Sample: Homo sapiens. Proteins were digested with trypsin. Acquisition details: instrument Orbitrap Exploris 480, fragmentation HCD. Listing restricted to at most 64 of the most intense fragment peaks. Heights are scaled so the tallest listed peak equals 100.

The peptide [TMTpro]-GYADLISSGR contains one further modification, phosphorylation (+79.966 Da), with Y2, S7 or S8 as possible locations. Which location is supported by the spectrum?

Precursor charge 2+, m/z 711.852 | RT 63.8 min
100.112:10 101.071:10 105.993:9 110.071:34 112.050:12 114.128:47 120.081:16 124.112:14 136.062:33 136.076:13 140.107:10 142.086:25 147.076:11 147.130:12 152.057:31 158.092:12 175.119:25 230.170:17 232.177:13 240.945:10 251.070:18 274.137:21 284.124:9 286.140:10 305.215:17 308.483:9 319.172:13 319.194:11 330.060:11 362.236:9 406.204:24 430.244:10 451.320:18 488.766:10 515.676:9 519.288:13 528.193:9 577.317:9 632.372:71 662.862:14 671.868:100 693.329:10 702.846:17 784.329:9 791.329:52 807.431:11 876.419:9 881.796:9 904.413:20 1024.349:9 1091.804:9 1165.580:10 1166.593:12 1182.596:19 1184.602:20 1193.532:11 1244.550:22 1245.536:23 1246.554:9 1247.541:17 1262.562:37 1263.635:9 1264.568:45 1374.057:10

The modification is on Y2: [TMTpro]-GY[Phospho]ADLISSGR. Take y4+ at 406.204, y6+ at 632.372 and b4+ at 791.329: this evidence fits Y2 and not S7. A fit to y4+ at 406.204, y6+ at 632.372 and b4+ at 791.329 is obtained with Y2 and not with S8.

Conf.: secure
Peak labels:
immonium Y 136.08
y1-NH3+ 158.09
y1+ 175.12
tag ion 305.22
y3+ 319.17
b1+ 362.24
y4+ 406.20
y5+ 519.29
y6+ 632.37
precursor-H3PO4++ 662.86
precursor-H2O++ 702.85
b4+ 791.33
a5+ 876.42
b5+ 904.41